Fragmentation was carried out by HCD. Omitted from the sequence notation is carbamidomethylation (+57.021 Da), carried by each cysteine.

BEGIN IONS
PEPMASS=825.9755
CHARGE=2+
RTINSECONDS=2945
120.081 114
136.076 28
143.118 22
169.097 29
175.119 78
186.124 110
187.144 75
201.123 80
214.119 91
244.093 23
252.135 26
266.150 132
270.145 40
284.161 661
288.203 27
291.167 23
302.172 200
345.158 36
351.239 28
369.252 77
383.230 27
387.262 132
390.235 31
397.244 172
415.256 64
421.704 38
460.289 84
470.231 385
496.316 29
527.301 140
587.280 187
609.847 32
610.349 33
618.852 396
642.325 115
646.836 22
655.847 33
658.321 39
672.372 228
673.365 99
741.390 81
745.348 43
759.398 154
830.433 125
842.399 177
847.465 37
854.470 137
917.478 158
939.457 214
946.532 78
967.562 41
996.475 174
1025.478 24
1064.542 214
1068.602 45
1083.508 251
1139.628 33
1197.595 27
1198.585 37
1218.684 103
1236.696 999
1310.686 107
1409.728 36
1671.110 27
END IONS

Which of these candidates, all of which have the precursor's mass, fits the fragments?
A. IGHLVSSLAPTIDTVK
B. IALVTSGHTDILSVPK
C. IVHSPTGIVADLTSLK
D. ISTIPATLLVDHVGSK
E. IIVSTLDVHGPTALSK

Best fit: D

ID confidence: confident, 99%
Explained peaks: 291.167 y3; 390.235 y4; 527.301 y5; 642.325 y6; 741.390 y7; 854.470 y8; 967.562 y9; 1068.602 y10; 1139.628 y11; 1236.696 y12; 618.852 y12 2+; 201.123 b2; 302.172 b3; 415.256 b4; 1218.684 y12-H2O; 609.847 y12-H2O 2+; 610.349 y12-NH3 2+; 284.161 b3-H2O; 397.244 b4-H2O; 387.262 a4; 169.097 PA internal; 252.135 PAT-H2O internal; 270.145 PAT internal; 383.230 TIPA internal; 496.316 PATLL internal